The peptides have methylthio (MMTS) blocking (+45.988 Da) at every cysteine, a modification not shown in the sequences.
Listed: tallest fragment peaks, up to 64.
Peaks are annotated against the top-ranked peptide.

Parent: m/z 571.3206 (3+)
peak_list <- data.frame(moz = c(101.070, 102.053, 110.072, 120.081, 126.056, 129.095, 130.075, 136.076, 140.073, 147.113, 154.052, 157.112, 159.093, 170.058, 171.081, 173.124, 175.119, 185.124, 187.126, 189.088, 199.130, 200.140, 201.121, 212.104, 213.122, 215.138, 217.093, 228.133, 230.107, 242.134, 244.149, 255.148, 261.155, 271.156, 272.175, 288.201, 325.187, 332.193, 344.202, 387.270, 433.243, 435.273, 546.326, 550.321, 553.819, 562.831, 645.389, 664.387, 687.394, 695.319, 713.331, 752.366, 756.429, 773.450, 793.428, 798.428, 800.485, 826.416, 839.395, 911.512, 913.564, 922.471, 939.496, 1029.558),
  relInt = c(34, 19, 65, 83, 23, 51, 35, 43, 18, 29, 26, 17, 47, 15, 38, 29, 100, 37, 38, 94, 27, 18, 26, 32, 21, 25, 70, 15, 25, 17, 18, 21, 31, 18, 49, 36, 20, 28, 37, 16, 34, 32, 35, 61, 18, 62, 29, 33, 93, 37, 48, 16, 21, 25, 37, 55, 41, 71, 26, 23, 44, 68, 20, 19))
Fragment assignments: 147.113 [y1 +K], 261.155 [y3 +GG], 332.193 [y4 +A], 433.243 [y5 +T], 546.326 [y6 +I], 645.389 [y7 +V], 773.450 [y8 +Q], 271.156 [b2 +NR], 713.331 [b7], 826.416 [b8 +L], 939.496 [b9 +I], 756.429 [y8-NH3], 695.319 [b7-H2O], 922.471 [b9-NH3], 101.070 [imm Q]
Candidate sequences:
1. NRPNSGSLIQVITAGGK	99%
Molecular formula: C72H126N24O24; Explained intensity: 23%; Bond coverage: 10 of 16; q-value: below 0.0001; Taxon: Gallus gallus; Observed mass: 1710.940 Da; Order taken from the database: N1-R2, P3-S7

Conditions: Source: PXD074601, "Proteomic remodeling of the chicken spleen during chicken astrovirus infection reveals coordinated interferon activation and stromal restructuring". Sample origin: Gallus gallus. Recorded for this sample: strain: specific-pathogen-free White Leghorn; material: spleen; time: 4 days post-infection. Protein cleavage by trypsin. The instrument used was Q Exactive.